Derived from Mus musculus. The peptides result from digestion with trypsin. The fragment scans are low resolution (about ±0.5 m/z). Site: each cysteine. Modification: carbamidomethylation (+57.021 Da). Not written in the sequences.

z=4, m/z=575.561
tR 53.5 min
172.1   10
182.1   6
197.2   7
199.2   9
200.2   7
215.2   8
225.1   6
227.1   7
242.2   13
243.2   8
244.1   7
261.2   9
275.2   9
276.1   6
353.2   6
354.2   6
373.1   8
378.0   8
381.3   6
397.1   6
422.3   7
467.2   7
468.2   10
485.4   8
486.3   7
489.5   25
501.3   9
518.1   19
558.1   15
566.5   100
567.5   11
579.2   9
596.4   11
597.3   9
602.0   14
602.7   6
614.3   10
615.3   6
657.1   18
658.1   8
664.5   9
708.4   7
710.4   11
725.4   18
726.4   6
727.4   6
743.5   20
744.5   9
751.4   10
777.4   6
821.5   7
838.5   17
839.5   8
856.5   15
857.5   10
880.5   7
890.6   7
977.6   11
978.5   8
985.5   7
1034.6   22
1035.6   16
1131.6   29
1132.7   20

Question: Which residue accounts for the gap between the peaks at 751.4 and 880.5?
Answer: The spacing of 129.1 matches glutamate (E), whose residue mass is 129.0.

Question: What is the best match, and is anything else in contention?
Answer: ELKDQELIQAPGPESELFKK (prob. 0.99)

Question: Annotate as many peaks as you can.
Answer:
y10 2+	566.5
y10	1131.6
y8 2+	489.5
y9	1034.6
b6	743.5
y10 isotope	1132.7
y9 2+	518.1
y12-H2O 2+	657.1
b6-H2O	725.4
b7-H2O	838.5
y9 isotope	1035.6
b7	856.5
y11 2+	602.0
b13 2+	710.4
y8	977.6
b5-H2O	596.4
b4-H2O	468.2
b7 isotope	857.5
b5	614.3
y6	751.4
b6 isotope	744.5
y5	664.5
y2	275.2
y8 isotope	978.5
a2	215.2
b8 2+	485.4
b4	486.3
y3	422.3
y7	880.5
b2-H2O	225.1
b3-NH3	354.2
b3-H2O	353.2

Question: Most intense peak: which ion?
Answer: The peak at m/z 566.5 comes from y10 2+, that is, the last 10 residues (PGPESELFKK), charge 2+.

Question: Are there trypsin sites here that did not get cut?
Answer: 2; cleavage was missed after K3 and K19.

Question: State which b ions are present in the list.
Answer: b4, b5, b6, b7, b8 and b13.